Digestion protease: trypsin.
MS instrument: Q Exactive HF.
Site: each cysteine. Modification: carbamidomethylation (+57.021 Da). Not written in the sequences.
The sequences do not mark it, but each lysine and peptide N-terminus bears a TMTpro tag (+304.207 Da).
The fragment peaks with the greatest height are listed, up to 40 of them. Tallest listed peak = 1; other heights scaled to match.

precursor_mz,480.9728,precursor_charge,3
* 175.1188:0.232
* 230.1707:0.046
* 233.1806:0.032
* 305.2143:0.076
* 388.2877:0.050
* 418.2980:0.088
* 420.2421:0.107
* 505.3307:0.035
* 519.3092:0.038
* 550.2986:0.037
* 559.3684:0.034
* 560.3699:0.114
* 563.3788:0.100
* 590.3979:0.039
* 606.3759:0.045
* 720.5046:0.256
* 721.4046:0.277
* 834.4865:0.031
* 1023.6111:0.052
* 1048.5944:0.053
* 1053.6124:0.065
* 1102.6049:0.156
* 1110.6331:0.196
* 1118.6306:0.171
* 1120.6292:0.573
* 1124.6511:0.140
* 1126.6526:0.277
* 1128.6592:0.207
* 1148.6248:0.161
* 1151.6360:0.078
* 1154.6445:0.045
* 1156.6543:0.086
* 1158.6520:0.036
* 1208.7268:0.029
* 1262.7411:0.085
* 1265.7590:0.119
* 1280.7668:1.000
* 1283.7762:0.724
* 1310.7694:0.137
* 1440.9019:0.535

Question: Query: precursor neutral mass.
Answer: Multiplying (m/z − 1.00728) by 3 gives a neutral mass of 1439.897 Da.

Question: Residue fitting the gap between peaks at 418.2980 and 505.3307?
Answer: Between the peaks lies a gap of 87.0327, matching serine (S), for which the residue mass is 87.0320.

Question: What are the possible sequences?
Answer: LSTDLKR (confidence 99%)

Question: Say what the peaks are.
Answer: 175.1188 y1+ | 720.5046 y3+ | 1023.6111 y6+ | 418.2980 b1+ | 505.3307 b2+ | 606.3759 b3+ | 721.4046 b4+ | 834.4865 b5+ | 590.3979 y2-NH3+ | 1440.9019 p+ | 305.2143 intact tag

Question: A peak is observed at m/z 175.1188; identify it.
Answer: Identity of m/z 175.1188: y1+ - the last residue (R), charge 1+.